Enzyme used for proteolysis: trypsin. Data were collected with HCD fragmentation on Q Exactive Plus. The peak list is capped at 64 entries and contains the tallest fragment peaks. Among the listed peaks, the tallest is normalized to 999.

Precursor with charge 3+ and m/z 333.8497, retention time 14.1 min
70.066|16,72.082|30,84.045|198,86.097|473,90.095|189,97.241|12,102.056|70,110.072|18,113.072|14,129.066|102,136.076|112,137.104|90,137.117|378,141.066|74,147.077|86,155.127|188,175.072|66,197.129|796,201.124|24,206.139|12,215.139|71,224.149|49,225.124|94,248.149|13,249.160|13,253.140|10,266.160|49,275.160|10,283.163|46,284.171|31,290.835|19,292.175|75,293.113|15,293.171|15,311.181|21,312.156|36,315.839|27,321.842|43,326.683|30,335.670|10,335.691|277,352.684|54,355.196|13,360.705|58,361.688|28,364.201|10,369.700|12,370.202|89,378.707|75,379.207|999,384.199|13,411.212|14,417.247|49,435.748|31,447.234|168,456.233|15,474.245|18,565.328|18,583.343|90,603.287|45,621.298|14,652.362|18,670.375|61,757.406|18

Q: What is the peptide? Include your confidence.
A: ELSSK(+8)YEK(+8) (almost certain)

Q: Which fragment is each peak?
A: 84.045 -> imm(E-H2O) | 86.097 -> imm(L/I) | 102.056 -> a1 | 136.076 -> imm(Y) | 137.117 -> y1-H2O | 147.077 -> int(SS-CO) | 155.127 -> y1 | 175.072 -> int(SS) | 201.124 -> int(LS) | 206.139 -> int(SK(+8)-H2O) | 215.139 -> a2 | 224.149 -> int(SK(+8)) | 225.124 -> b2-H2O | 253.140 -> y6+++ | 266.160 -> y2-H2O | 284.171 -> y2 | 290.835 -> y7+++ | 292.175 -> y4++ | 293.113 -> int(YE) | 293.171 -> int(SSK(+8)-H2O) | 311.181 -> int(SSK(+8)) | 312.156 -> b3-H2O | 326.683 -> y5-H2O++ | 335.691 -> y5++ | 370.202 -> y6-H2O++ | 379.207 -> y6++ | 435.748 -> y7++ | 447.234 -> y3 | 474.245 -> int(SSK(+8)Y) | 565.328 -> y4-H2O | 583.343 -> y4 | 652.362 -> y5-H2O | 670.375 -> y5 | 757.406 -> y6